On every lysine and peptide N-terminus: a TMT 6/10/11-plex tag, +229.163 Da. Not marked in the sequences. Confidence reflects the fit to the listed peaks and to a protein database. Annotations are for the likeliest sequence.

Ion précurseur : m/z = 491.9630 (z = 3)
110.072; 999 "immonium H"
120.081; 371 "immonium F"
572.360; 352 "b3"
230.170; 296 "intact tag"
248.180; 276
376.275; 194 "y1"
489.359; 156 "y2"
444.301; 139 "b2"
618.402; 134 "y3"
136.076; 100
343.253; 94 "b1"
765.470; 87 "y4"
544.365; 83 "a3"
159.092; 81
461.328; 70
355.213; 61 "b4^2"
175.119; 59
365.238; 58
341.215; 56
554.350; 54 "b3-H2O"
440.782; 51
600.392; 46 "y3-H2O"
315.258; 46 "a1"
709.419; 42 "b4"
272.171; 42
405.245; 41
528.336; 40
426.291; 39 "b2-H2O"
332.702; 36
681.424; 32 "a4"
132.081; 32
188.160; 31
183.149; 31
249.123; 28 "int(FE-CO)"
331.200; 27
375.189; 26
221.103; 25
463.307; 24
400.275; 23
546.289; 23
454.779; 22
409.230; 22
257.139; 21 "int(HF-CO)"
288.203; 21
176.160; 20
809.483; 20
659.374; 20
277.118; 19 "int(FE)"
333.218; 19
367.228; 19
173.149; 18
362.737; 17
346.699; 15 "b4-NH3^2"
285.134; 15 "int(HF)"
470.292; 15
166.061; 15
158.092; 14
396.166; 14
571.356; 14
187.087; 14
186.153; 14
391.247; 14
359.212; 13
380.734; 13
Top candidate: ITQHFELK
P(correct): 99%
Mods: only the fixed ones | Precursor error: -5.8 ppm | Bonds covered: 7 of 7 | Neutral mass: 1472.867 Da | Stretches of unproven order: none

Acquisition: The sample originates from Equus caballus. Recorded for this sample: strain: Thoroughbred; material: gluteus medius muscle; mixed groups: 5 RER-susceptible and 5 control horses in one TMT11 multiplex. The enzyme used for digestion was trypsin. The instrument was Q Exactive HF.